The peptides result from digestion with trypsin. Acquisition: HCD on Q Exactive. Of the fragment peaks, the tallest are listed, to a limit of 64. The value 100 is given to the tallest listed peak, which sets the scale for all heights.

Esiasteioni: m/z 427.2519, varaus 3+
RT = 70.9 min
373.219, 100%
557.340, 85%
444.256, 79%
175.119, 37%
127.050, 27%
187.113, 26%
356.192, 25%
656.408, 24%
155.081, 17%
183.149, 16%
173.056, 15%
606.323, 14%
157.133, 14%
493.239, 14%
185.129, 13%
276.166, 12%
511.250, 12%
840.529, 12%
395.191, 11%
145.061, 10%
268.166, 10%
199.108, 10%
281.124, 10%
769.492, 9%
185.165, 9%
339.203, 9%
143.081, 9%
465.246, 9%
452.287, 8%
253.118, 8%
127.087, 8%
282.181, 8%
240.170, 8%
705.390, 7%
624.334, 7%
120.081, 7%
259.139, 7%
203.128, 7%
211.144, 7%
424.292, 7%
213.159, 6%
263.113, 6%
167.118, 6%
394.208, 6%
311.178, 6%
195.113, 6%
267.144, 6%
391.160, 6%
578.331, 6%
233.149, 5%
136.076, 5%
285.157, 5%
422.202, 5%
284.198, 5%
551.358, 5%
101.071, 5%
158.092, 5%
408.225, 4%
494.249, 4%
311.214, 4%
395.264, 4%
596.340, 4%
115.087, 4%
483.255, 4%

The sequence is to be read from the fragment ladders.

Since the precursor at m/z 427.2519 has charge 3+, its neutral mass is 1278.734 Da.

y series from the C-terminal end, starting value H2O + H+ (19.018):
y1 175.119: +156.101 = R
y2 276.166: +101.047 = T
y3 373.219: +97.053 = P
y4 444.256: +71.037 = A
y5 557.340: +113.084 = L/I
y6 656.408: +99.068 = V
y7 769.492: +113.084 = L/I
y8 840.529: +71.037 = A
Going from the last y ion to the whole peptide (MH+): 439.21 = a gap, left open

b-ion series, N-terminus onward, starting at 1.007 (a proton):
b2 173.056: +172.049 = tentatively D + G, order unknown
b? 511.250: +338.194 = a gap, left open
b? 624.334: +113.084 = L/I

Between the cleavages of b 173.056 and y 840.529, by the precursor mass: 267.16 = a gap, left open

Sequence with mass gaps: <gap 172.049><gap 267.16>ALVLAPTR. L is written for L/I.

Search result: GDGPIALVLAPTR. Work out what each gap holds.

- GD: calculated 172.048, observed 172.049
- GPI: calculated 267.158, observed 267.16
Peptide mass: 1278.730 Da (calculated).

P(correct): 0.99
Fragment matches: 175.119: y1 | 276.166: y2 | 373.219: y3 | 187.113: y3^2+ | 444.256: y4 | 557.340: y5 | 656.408: y6 | 769.492: y7 | 840.529: y8 | 173.056: b2 | 511.250: b6 | 624.334: b7 | 158.092: y1-NH3 | 259.139: y2-NH3 | 356.192: y3-NH3 | 422.202: b5-H2O | 493.239: b6-H2O | 606.323: b7-H2O | 705.390: b8-H2O | 145.061: a2 | 483.255: a6 | 596.340: a7 | 127.087: internal GP-CO | 155.081: internal GP | 157.133: internal IA-CO | 183.149: internal PI-CO | 185.129: internal IA | 185.165: internal LV-CO | 199.108: internal PT | 211.144: internal PI | 213.159: internal LV | 268.166: internal GPI | 282.181: internal PIA | 284.198: internal ALV | 339.203: internal GPIA | 395.264: internal PIAL